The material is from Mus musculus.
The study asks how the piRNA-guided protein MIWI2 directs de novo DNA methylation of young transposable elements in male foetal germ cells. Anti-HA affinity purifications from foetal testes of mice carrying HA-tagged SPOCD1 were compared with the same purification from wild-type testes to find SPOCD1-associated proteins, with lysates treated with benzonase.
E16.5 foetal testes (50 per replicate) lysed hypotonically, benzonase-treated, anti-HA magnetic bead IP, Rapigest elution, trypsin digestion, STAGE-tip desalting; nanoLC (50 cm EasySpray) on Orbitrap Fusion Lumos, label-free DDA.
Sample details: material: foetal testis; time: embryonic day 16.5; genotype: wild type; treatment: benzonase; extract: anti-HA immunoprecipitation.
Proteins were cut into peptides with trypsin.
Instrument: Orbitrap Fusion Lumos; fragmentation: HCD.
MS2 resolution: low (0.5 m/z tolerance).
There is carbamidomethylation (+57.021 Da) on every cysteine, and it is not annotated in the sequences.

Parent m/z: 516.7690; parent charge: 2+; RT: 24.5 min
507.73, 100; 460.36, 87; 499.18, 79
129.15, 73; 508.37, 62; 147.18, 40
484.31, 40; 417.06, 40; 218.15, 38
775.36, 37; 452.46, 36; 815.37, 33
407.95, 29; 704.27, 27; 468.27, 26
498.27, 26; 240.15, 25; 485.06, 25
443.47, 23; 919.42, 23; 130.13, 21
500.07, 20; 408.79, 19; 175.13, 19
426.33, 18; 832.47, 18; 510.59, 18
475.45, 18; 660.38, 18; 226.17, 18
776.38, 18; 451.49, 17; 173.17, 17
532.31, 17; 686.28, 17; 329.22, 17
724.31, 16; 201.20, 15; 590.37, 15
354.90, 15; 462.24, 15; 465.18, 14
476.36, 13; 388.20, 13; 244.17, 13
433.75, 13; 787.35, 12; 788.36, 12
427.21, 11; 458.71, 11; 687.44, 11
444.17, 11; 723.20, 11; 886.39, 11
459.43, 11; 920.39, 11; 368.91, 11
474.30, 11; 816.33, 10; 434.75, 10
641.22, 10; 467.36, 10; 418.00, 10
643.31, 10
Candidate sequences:
#1 LSQNKDEAK - near certain
PTMs: none
Elemental formula: C42H73N13O17
Calculated mass: 1031.5247 Da
Mass error: -1.2 ppm
Intensity explained: 41%
Cleavages seen: 8 of 8
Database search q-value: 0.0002
Taxon: Mus musculus
Observed mass: 1031.523 Da
Stretches of unproven order: none
Peak identities:
147.18: y1 +K
218.15: y2 +A
462.24: y4 +DE
590.37: y5 +K
704.27: y6 +N
832.47: y7 +Q
417.06: y7^2
919.42: y8 +S
460.36: y8^2
201.20: b2 +LS
329.22: b3 +Q
686.28: b6 +NKD
815.37: b7 +E
886.39: b8 +A
129.15: y1-H2O
173.17: a2
507.73: prec-H2O^2
816.33: b7 isotope
920.39: y8 isotope